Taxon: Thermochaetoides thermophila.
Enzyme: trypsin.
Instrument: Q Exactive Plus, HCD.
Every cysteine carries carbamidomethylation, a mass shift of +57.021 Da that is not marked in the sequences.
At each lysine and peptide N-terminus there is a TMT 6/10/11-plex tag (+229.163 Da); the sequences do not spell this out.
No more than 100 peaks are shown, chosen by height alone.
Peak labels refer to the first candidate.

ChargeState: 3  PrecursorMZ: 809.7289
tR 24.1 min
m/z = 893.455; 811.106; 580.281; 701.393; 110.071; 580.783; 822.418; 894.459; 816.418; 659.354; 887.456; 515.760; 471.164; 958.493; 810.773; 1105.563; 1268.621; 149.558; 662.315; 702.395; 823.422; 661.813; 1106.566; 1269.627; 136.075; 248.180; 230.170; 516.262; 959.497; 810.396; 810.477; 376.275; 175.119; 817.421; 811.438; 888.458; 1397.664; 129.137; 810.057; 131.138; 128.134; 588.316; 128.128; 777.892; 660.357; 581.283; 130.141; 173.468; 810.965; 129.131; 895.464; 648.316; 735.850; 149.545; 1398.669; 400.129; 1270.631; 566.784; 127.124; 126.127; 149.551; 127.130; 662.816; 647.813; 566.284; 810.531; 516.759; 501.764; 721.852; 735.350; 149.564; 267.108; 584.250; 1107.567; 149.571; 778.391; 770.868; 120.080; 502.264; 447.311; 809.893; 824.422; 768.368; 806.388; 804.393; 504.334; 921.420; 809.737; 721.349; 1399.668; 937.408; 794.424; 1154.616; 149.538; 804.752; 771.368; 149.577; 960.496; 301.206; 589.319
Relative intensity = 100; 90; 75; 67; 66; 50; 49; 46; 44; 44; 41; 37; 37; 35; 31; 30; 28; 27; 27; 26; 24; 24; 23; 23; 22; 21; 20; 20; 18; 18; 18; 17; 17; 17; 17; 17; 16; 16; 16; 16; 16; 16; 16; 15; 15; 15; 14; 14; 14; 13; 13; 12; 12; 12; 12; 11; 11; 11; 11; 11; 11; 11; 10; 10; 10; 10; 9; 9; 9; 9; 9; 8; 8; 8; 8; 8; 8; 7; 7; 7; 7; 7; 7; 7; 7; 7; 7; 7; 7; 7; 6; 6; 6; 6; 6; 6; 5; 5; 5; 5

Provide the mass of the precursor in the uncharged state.
Evaluating 3 × (m/z − 1.00728) gives 2426.165 Da.

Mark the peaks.
y1+ +R (175.119), y7+ (701.393), y8+ +N[Deamidated] (816.418), y9+ +A (887.456), y10+ +A (958.493), y11+ +F (1105.563), y12+ +Y (1268.621), y13+ +E (1397.664), b1+ +A (301.206), b4+ +SAE (588.316), b5+ +A (659.354), b6+ +Y (822.418), b7+ +A (893.455), b8++ +H (515.760), b9++ +E (580.281), b10++ +Y (661.813), b11++ +F (735.350), b12++ +A (770.868), b13++ +A (806.388), a6+ (794.424), HE internal (267.108), Imm-H (110.071), Imm-F (120.080), Imm-Y (136.075), intact tag (230.170), reporter ion (126.127), reporter ion (127.124), reporter ion (127.130), reporter ion (128.128), reporter ion (128.134), reporter ion (129.131), reporter ion (129.137), reporter ion (130.141), reporter ion (131.138), b8++ isotope (516.262), b8++ 2nd isotope (516.759), b9++ isotope (580.783), b9++ 2nd isotope (581.283), b4+ isotope (589.319), b5+ isotope (660.357), b10++ isotope (662.315), b10++ 2nd isotope (662.816), y7+ isotope (702.395), b11++ isotope (735.850), b12++ isotope (771.368), y8+ isotope (817.421), b6+ isotope (823.422), b6+ 2nd isotope (824.422), y9+ isotope (888.458), b7+ isotope (894.459), b7+ 2nd isotope (895.464), y10+ isotope (959.497), y10+ 2nd isotope (960.496), y11+ isotope (1106.566), y11+ 2nd isotope (1107.567), y12+ isotope (1269.627), y12+ 2nd isotope (1270.631), y13+ isotope (1398.669), y13+ 2nd isotope (1399.668)

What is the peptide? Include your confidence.
ASAEAYAHEYFAAN[Deamidated]GGIEVAR (high)

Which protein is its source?
Maintenance of telomere capping protein 1 (CTHT_0074470, G0SI47, Chaetomium thermophilum), residues 305 to 325.

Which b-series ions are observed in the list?
b1, b4, b5, b6, b7, b8, b9, b10, b11, b12 and b13.